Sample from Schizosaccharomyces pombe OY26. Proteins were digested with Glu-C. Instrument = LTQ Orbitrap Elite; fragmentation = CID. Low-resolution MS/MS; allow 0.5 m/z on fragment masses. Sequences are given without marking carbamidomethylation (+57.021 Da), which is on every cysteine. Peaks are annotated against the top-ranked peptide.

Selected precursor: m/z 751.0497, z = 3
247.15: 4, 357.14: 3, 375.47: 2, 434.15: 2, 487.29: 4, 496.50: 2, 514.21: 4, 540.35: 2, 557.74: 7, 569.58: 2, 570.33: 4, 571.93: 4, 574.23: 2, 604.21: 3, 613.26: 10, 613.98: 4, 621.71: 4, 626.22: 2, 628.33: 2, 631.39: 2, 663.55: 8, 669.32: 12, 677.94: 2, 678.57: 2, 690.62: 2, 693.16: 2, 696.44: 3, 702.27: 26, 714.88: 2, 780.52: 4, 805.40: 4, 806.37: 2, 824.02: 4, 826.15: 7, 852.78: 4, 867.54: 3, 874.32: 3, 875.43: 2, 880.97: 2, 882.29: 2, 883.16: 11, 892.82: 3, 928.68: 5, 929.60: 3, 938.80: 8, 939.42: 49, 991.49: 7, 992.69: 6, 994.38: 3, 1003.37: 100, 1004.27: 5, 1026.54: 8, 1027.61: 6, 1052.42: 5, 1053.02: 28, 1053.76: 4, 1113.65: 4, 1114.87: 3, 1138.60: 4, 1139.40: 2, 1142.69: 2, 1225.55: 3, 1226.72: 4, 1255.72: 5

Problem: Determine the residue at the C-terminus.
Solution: Residue: glutamate (E).

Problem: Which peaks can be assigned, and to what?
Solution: 247.15 is y2, 357.14 is y3-18, 613.26 is b11^2, 669.32 is b18^3, 702.27 is b19^3 or y19-18^3, 780.52 is y14^2, 805.40 is b7, 806.37 is b7 13C, 939.42 is b17^2, 991.49 is b9, 1003.37 is b18^2, 1026.54 is y9, 1027.61 is y9 13C, 1113.65 is y10, 1138.60 is b10, 1225.55 is b11

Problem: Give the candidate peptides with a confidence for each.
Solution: (ac)-SGYDRALSVFSPDGRLLQVE 99%

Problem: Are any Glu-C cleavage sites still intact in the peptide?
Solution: The peptide contains none.

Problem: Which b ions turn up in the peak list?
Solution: b7, b9, b10, b11, b17 and b18.

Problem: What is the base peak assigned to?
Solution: The peak at m/z 1003.37 belongs to b18^2, i.e. the first 18 residues (SGYDRALSVFSPDGRLLQ), charge 2+.